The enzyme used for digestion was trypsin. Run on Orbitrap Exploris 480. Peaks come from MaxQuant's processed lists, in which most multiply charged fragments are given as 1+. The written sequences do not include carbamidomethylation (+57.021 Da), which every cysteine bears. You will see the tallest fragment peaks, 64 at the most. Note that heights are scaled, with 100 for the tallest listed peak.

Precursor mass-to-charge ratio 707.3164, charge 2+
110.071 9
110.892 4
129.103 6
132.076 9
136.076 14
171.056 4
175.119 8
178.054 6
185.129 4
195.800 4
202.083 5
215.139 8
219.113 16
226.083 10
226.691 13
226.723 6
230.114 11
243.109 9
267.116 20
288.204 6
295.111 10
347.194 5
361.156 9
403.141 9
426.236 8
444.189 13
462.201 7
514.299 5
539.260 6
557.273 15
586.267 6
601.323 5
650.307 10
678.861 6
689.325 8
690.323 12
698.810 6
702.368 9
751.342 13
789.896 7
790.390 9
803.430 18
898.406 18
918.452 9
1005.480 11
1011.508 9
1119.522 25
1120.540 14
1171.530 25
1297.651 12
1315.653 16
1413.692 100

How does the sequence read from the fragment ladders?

The precursor ion (m/z 707.3164, charge 2+) has a neutral mass of 1412.618 Da.

y series read C-terminus first; origin at water plus a proton (19.018):
y1 175.119: +156.101 = R
y2 288.204: +113.085 = L/I
y4 514.299: +226.095 = a gap that fits E + P (order open)
y5 601.323: +87.024 = S
y6 702.368: +101.045 = T
y7 803.430: +101.062 = T
y8 918.452: +115.022 = D
y9 1005.480: +87.028 = S
y10 1119.522: +114.042 = N
Mass difference, last y ion to MH+: 294.10 = a gap that fits F + M(+15.99), or M + Y (order open)

So far the sequence reads <294.10>NSDTTS<226.095>LR, with masses in place of the unread parts. I and L are not distinguished.

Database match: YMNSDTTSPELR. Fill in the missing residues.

YM weighs 294.104, for the gap of 294.10.
PE weighs 226.095, for the gap of 226.095.
Peptide mass: 1412.624 Da (calculated).

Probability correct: 0.99
Interpreted peaks: 136.076: Y immonium | 175.119: y1 | 267.116: a2 | 288.204: y2 | 295.111: b2 | 514.299: y4 | 601.323: y5 | 698.810: precursor-NH3²⁺ | 702.368: y6 | 803.430: y7 | 918.452: y8 | 1005.480: y9 | 1119.522: y10